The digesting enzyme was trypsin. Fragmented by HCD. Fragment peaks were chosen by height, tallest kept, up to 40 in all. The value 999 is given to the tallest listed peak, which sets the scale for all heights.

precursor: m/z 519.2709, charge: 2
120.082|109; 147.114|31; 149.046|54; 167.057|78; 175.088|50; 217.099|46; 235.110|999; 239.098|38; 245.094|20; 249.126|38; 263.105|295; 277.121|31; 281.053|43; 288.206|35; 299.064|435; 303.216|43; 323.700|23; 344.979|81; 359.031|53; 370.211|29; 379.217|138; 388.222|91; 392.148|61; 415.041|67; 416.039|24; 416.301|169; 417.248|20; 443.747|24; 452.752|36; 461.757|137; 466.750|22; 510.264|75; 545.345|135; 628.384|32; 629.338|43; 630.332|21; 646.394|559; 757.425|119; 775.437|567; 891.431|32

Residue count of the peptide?
8 amino acid residues.

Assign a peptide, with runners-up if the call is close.
DFQ[+0.9840]TELRK (almost certain, 99%)

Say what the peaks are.
235.110: a2+; 775.437: y6+; 646.394: y5+; 263.105: b2+; 416.301: y3+; 379.217: y6-H2O++; 461.757: y7++; 545.345: y4+; 757.425: y6-H2O+; 120.082: imm(F); 388.222: y6++; 510.264: parent-H2O++; 392.148: b3+; 303.216: y2+; 249.126: internal FQ[+0.9840]-CO; 452.752: y7-H2O++; 891.431: b7+; 628.384: y5-H2O+; 147.114: y1+; 277.121: internal FQ[+0.9840]; 323.700: y5++; 245.094: b2-H2O+

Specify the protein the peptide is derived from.
Ubiquitin-associated domain-containing protein 1 (UBAC1, Q9BSL1), residues 147 to 154.

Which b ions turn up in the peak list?
b2, b3 and b7.

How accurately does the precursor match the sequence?
m/z (calc) = 519.2667; error = +8.0 ppm.

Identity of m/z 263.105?
The peak at m/z 263.105 belongs to b2+, i.e. the first 2 residues (DF), charge 1+.